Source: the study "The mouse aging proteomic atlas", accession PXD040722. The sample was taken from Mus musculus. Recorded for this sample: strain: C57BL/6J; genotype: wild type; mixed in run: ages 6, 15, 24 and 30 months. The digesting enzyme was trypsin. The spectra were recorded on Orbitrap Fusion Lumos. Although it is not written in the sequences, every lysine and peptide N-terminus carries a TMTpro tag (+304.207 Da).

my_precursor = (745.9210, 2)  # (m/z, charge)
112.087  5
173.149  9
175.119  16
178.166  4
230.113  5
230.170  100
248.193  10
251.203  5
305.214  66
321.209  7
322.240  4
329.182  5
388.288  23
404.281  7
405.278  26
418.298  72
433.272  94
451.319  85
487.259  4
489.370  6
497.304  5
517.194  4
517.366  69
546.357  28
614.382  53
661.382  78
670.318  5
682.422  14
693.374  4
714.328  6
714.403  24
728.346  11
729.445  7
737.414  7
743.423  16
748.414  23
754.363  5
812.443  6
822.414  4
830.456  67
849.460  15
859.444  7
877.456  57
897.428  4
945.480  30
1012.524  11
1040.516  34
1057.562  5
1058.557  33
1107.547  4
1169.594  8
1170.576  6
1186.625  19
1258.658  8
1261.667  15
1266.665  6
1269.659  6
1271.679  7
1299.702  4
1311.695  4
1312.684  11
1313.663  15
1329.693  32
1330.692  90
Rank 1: QLDSEYK 99%
Calculated monoisotopic mass: 1489.8274 Da; Mass error: +0.1 ppm; Matched intensity: 51%; Bond coverage: 6 of 6; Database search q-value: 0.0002; Species: Mus musculus; Precursor neutral mass: 1489.827 Da
Fragment annotation: 433.272 b1, 451.319 y1, 661.382 b3, 830.456 y4, 305.214 whole tag, 877.456 b5, 614.382 y2, 1040.516 b6, 1058.557 y6, 945.480 y5, 546.357 b2, 405.278 a1, 748.414 b4, 743.423 y3, 849.460 a5, 1012.524 a6, 859.444 b5-H2O, 812.443 y4-H2O